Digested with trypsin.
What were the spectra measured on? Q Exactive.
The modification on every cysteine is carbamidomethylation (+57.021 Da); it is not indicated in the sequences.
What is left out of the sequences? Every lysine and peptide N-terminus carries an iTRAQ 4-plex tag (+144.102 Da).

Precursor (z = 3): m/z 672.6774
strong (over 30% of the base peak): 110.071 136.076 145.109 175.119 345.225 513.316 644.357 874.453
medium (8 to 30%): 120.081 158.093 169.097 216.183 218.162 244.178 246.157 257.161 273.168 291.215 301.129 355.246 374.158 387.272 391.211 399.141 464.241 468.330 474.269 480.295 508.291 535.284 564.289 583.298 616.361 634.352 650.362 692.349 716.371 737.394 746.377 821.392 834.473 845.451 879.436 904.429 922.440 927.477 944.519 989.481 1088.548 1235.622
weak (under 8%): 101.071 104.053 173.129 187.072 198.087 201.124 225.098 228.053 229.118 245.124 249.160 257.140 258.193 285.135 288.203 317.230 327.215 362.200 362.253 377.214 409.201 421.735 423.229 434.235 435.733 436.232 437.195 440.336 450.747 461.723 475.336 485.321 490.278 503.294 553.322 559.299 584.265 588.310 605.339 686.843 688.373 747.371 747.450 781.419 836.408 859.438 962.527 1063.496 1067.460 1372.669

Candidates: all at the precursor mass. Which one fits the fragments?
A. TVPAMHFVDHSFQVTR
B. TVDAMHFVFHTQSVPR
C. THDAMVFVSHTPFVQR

Candidate A: TVPAMHFVDHSFQVTR. How many b and y ions match? 17 for A, 4 for B and 2 for C.

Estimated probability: 99%
Peak identities:
- 175.12: y1 +R
- 503.29: y4 +QVT
- 650.36: y5 +F
- 737.39: y6 +S
- 874.45: y7 +H
- 989.48: y8 +D
- 1088.55: y9 +V
- 1235.62: y10 +F
- 1372.67: y11 +H
- 686.84: y11^2
- 836.41: y14^2 +PAM
- 246.16: b1 +T
- 345.23: b2 +V
- 513.32: b4 +PA
- 644.36: b5 +M
- 781.42: b6 +H
- 391.21: b6^2
- 158.09: y1-17
- 327.22: b2-18
- 218.16: a1
- 317.23: a2
- 485.32: a4
- 616.36: a5
- 169.10: PA internal
- 173.13: VT-28 internal
- 201.12: VT internal
- 225.10: HS internal
- 257.14: HF-28 internal
- 285.14: HF internal
- 437.20: PAMH internal
- 584.27: PAMHF internal
- 101.07: immonium Q
- 104.05: immonium M
- 110.07: immonium H
- 120.08: immonium F
- 145.11: tag ion